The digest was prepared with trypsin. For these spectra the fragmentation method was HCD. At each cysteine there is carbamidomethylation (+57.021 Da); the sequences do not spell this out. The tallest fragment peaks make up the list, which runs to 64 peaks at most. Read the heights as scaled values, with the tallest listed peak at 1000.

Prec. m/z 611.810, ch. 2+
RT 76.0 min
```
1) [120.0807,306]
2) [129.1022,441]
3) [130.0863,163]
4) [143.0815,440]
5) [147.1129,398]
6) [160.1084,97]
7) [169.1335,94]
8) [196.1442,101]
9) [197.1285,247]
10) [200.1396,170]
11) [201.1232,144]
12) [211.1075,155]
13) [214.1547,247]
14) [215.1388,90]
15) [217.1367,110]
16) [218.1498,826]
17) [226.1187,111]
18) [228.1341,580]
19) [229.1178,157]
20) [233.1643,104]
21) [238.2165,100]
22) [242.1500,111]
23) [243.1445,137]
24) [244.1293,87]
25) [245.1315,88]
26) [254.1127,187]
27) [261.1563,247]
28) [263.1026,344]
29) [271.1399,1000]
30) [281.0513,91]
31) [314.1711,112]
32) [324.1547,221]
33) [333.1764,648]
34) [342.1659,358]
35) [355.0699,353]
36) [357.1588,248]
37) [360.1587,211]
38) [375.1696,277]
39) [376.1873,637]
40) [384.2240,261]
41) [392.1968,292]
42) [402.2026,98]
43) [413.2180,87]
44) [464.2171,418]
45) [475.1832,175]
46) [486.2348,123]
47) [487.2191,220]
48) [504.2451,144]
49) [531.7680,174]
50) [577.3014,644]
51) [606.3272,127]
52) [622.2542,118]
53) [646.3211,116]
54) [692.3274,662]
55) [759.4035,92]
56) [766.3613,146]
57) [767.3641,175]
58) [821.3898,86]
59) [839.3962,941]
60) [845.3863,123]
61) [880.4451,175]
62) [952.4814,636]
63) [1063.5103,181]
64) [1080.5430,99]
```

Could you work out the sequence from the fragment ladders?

The uncharged mass of the precursor at m/z 611.810 (2+) is 1221.605 Da.

y series, C-terminal end first, starting from the mass of water plus a proton (19.018):
y1 147.1129: +128.0951 = K
y2 218.1498: +71.0369 = A
y3 333.1764: +115.0266 = D
y4 464.2171: +131.0407 = M
y5 577.3014: +113.0843 = L/I
y6 692.3274: +115.0260 = D
y7 839.3962: +147.0688 = F
y8 952.4814: +113.0852 = L/I
y9 1080.5430: +128.0616 = Q
Subtract the last y ion from the whole peptide (MH+): 142.07 = tentatively A + A

b series, read from the N-terminus, starting from a proton (1.007):
b(n) 143.0815: +142.0742 = tentatively A + A
b(n) 271.1399: +128.0584 = Q
b(n) 384.2240: +113.0841 = L/I
b(n) 646.3211: +262.0971 = a gap that may be D + F, or M + M (this step gives no order)
b(n) 759.4035: +113.0824 = L/I

What the steps support is [142.0742]QLFDLMDAK; they leave the rest open. L stands for leucine or isoleucine, which have the same mass.

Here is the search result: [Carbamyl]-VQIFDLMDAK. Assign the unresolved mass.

Gap 142.0742 -> [Carbamyl]-V (142.074)
Total: 1221.606 Da calculated, 1221.605 Da from the precursor.

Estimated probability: 0.99
Ions assigned:
ion	m/z
b2	271.1399
y7	839.3962
y2	218.1498
y6	692.3274
y3	333.1764
y5	577.3014
internal IFD	376.1873
y8	952.4814
y1-H2O	129.1022
b1	143.0815
y4	464.2171
y1	147.1129
internal FD	263.1026
imm(F)	120.0807
b3	384.2240
internal QI-CO	214.1547
internal DLM	360.1587
b2-NH3	254.1127
y9-NH3	1063.5103
internal DLMD	475.1832
y9-H2O^2+	531.7680
y2-H2O	200.1396
y1-NH3	130.0863
internal DL	229.1178
y2-NH3	201.1232
internal QIFD	504.2451
a2	243.1445
b5	646.3211
internal QI	242.1500
internal LM-CO	217.1367
y9	1080.5430
b6	759.4035
internal LM	245.1315
y7-H2O	821.3898